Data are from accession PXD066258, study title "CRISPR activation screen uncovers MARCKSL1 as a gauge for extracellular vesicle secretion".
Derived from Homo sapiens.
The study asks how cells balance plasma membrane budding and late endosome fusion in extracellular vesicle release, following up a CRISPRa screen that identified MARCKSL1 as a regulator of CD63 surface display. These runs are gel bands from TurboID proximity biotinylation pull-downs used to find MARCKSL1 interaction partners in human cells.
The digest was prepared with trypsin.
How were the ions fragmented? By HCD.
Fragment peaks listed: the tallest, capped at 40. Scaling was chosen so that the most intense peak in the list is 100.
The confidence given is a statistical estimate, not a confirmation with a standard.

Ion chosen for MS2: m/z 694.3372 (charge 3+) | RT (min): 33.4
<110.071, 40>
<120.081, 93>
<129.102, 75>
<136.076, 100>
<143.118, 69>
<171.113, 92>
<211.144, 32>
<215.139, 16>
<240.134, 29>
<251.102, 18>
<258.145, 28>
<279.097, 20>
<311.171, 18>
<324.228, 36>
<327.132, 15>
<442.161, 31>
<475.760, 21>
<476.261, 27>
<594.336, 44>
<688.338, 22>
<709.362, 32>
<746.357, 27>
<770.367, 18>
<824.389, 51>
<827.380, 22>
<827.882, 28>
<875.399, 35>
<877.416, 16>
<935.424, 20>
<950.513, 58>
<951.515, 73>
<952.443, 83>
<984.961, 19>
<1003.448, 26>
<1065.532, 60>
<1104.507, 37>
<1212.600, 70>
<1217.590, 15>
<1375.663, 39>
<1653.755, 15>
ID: LGSAVDYYFIQDDGSRFK
Estimated probability: 99%
Modifications: none | Theoretical neutral mass: 2079.9902 Da | Precursor mass error: -0.2 ppm | From protein: DNA polymerase epsilon catalytic subunit A (POLE, Q07864) | Taxon: Homo sapiens | Neutral mass: 2079.990 Da | Residues whose order the peaks leave open: L1-G2, A4-V5, D6-Y7, G14-K18
Interpreted peaks: {"120.081": "immonium F", "129.102": "y1-H2O", "136.076": "immonium Y", "143.118": "a2", "171.113": "b2", "240.134": "b3-H2O", "251.102": "internal DY-CO", "258.145": "b3", "279.097": "internal DY", "311.171": "b4-H2O", "327.132": "internal YY", "442.161": "internal DYY", "594.336": "y5", "688.338": "y11++", "709.362": "y6", "824.389": "y7", "827.380": "y13++", "827.882": "y13++ M+1", "935.424": "y8-NH3", "952.443": "y8", "1065.532": "y9", "1212.600": "y10", "1375.663": "y11", "1653.755": "y13"}